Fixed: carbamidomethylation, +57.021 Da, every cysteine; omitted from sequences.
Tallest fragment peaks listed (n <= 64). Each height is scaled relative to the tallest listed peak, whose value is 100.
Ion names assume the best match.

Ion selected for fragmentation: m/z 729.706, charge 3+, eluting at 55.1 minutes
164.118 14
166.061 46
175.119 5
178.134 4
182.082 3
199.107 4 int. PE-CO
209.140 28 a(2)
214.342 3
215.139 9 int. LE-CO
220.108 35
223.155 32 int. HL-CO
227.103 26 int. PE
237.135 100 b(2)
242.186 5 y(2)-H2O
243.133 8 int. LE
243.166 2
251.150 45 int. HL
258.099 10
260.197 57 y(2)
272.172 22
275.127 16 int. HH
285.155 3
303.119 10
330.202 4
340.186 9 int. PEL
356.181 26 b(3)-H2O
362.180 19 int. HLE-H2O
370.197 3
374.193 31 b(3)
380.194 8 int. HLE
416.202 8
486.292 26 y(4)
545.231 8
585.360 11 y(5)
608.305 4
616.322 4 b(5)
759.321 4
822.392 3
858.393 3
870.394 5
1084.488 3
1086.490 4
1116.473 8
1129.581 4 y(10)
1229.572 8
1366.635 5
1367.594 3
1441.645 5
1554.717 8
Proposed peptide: VHHLELDVDGDRTDVPELK (confidence 0.90)
PTMs: none
Calculated mass: 2186.0968 Da
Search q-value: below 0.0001
Precursor neutral mass: 2186.096 Da

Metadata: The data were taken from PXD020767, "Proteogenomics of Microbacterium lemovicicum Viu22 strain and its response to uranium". Species: Microbacterium sp. LEw-1055. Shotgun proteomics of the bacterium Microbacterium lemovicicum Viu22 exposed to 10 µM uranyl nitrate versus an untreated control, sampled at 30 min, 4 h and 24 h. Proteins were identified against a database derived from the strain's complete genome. Proteolysis was carried out with trypsin. Source instrument: Q Exactive HF.